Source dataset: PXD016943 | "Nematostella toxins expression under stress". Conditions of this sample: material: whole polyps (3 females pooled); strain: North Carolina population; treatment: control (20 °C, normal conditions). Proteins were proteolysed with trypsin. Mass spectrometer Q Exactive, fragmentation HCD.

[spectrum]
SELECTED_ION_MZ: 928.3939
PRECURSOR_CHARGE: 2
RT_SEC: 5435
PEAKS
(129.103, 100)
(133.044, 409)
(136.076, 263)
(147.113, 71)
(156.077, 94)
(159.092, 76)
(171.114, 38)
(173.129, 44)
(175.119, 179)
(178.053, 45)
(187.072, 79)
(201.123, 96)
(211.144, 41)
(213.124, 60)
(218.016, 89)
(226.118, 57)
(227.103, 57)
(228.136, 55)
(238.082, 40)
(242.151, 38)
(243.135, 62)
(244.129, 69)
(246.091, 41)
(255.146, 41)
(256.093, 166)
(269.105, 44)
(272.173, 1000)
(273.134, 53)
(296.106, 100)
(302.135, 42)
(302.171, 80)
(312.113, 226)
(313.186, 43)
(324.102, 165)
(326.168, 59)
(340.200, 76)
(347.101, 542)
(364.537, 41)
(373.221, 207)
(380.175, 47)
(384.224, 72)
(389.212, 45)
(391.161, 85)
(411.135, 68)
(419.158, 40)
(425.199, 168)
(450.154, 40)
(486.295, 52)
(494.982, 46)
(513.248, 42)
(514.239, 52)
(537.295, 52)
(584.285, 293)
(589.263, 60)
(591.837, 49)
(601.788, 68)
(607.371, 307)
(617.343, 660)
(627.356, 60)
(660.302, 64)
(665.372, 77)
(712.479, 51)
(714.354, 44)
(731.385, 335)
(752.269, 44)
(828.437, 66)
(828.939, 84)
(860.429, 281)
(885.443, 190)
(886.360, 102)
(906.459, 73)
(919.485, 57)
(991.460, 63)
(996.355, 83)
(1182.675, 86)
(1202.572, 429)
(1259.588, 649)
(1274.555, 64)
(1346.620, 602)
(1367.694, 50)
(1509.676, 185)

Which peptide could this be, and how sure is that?
  GEC(cam)YSGPNMENPFTPR | 0.99

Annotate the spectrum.
y2	272.17
y5	617.34
y11	1259.59
y12	1346.62
b3	347.10
y10	1202.57
Imm-C(cam)	133.04
y6	731.39
y7	860.43
Imm-Y	136.08
y3	373.22
y13	1509.68
y1	175.12
int C(cam)Y	324.10
int C(cam)Y-28	296.11
b9	996.36
b2	187.07
int C(cam)YS	411.14
y10^2	601.79
y8	991.46
y6-17	714.35
int NM	246.09
y2-17	255.15

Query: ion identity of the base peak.
mz=272.173; ion=y2; description=the last 2 residues (PR), charge 1+

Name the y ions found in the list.
y1, y2, y3, y5, y6, y7, y8, y10, y11, y12 and y13.

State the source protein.
Lysozyme (NEMVEDRAFT_v1g242983, A7S5E7), residues 120 to 135.

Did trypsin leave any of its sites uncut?
No.